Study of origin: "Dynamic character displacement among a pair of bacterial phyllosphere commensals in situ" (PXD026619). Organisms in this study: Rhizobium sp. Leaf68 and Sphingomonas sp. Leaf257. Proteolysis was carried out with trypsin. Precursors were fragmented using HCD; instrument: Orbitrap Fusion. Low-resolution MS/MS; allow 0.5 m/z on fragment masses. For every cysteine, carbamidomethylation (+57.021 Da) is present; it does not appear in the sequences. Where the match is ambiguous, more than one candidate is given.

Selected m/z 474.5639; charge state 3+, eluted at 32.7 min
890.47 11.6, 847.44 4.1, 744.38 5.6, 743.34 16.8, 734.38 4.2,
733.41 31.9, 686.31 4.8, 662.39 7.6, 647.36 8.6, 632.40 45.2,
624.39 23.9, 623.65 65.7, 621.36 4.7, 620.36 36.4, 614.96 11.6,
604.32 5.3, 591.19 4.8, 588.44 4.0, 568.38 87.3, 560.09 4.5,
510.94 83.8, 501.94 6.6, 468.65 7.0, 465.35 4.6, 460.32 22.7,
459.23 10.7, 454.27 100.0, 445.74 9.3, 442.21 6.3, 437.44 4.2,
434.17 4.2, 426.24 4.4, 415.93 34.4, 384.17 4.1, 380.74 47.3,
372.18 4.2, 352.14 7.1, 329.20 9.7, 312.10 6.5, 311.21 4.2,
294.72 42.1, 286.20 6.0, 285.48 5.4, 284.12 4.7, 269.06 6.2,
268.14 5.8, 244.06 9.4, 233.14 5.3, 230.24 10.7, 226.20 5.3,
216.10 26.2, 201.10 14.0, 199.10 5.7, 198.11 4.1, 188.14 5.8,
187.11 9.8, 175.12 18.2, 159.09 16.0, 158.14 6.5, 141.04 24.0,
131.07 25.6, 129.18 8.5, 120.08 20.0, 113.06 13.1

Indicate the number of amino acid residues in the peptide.
It has 12 residues.

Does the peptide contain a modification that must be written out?
The answer is no.

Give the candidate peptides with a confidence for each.
GTQDIFGDEQRR (prob. 99%)

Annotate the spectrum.
120.08 is F immonium, 131.07 is a2, 141.04 is b2-H2O, 158.14 is y1-NH3, 159.09 is b2, 175.12 is y1, 230.24 is y3 2+, 269.06 is b3-H2O, 294.72 is y4 2+, 380.74 is y6 2+, 384.17 is b4-H2O, 442.21 is y3-NH3, 454.27 is y7 2+, 459.23 is y3, 510.94 is y8 2+, 568.38 is y9 2+, 588.44 is y4, 624.39 is b11 2+, 632.40 is y10 2+, 662.39 is b6, 686.31 is y5-NH3, 743.34 is y6-NH3, 744.38 is y6-NH3 isotope, 890.47 is y7-NH3

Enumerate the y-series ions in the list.
y1, y3, y4, y6, y7, y8, y9 and y10.